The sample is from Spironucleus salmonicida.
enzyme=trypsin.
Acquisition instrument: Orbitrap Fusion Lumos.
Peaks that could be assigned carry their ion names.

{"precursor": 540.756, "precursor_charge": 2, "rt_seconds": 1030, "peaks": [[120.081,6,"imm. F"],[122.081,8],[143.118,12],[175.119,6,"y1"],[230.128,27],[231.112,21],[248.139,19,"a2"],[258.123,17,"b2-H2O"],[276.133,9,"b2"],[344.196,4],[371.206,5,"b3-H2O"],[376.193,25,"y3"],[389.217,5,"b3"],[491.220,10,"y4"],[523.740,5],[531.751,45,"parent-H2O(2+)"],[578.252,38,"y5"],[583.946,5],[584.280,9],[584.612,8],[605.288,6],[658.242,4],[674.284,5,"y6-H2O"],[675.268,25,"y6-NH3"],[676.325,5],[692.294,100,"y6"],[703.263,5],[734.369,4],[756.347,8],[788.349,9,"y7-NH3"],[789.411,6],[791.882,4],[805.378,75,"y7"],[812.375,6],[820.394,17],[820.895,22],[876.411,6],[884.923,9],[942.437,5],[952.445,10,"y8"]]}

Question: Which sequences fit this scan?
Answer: QFINSDNSR (firm)

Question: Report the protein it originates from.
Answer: Serine/threonine-protein phosphatase (SS50377_10074, V6LZ66), residues 429 to 437 (not unique: other genes encoding it, 1).

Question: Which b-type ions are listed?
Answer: b2 and b3.

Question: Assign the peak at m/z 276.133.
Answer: The signal at m/z 276.133 corresponds to b2, namely the first 2 residues (QF), charge 1+.

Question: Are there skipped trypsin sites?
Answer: Zero.